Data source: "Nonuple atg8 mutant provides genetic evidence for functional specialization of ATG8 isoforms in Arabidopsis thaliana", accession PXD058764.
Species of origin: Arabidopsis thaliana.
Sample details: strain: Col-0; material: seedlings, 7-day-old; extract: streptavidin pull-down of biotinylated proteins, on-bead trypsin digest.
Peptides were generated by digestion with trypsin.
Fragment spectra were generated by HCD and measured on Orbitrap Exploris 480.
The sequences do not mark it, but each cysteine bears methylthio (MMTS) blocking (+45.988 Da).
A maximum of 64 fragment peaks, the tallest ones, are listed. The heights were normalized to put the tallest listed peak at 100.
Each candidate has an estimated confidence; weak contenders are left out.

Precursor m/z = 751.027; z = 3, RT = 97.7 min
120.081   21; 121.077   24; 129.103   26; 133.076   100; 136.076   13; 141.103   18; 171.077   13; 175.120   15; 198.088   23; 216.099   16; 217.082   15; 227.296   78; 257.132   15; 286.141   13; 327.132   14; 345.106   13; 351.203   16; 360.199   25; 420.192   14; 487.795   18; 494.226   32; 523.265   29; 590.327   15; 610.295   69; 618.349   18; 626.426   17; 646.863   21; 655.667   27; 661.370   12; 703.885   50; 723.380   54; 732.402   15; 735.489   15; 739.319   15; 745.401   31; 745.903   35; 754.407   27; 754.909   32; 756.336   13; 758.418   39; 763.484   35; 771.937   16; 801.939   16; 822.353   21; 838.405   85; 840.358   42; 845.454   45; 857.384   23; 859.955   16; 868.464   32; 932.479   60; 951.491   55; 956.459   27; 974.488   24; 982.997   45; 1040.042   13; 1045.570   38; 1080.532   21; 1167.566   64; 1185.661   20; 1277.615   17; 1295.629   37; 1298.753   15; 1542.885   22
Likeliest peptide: QPGLDMNTVQSELDLSYGQR - 0.99
Modified residues: none
Formula: C94H151N27O35S
Share of listed intensity explained: 35%
Bond coverage: 12 of 19
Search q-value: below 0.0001
Observed mass: 2250.059 Da
Peak assignments: {"136.076": "Imm-Y", "175.120": "y1", "286.141": "internal-GLD", "360.199": "y3", "494.226": "b5-NH3", "523.265": "y4", "610.295": "y5", "723.380": "y6", "739.319": "b7-NH3", "756.336": "b7", "838.405": "y7", "840.358": "b8-NH3", "857.384": "b8", "951.491": "y8", "956.459": "b9", "1080.532": "y9", "1167.566": "y10", "1277.615": "y11-H2O", "1295.629": "y11"}